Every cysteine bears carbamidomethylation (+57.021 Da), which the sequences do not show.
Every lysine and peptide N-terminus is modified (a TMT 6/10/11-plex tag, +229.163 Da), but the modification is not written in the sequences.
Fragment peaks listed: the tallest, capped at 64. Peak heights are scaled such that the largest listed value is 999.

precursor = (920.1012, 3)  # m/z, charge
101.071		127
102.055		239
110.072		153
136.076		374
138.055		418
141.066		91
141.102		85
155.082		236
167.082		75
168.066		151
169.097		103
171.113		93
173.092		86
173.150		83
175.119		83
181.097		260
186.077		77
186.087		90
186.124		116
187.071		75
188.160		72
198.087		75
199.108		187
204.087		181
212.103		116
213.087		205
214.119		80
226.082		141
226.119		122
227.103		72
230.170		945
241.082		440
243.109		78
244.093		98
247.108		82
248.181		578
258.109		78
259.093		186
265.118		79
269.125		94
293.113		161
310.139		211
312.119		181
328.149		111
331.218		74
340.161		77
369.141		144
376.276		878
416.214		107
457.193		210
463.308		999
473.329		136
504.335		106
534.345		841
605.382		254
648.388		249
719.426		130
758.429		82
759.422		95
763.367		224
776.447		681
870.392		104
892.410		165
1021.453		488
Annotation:
- y2, 463.308
- intact tag, 230.170
- y1, 376.276
- y3, 534.345
- y6, 776.447
- b7, 1021.453
- imm. Y, 136.076
- y4, 605.382
- imm. E, 102.055
- b5, 763.367
- int(EPT-H2O), 310.139
- int(EEPT), 457.193
- b6, 892.410
- y5, 719.426
- int(EPT), 328.149
- y6-NH3, 759.422
- y6-H2O, 758.429
- int(GNA), 243.109
- b1, 331.218
Proposed peptide: TSTEDEEPTEEYENVGNAASK
Reliability: 0.99
Runners-up: none close
Modified residues: only the fixed ones
Precursor error: -1.9 ppm
Matched intensity: 52%
Cleavages seen: 10 of 20
Protein match: Zinc finger protein 62 homolog (ZFP62, Q8NB50)
Location: 6-26
Protein's organism: Homo sapiens
Observed mass: 2757.282 Da

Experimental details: organism=Homo sapiens. The sample: strain: MCF-7; material: cells; mixed conditions: estrogen; estrogen plus rapamycin. Analysis was carried out on Q Exactive.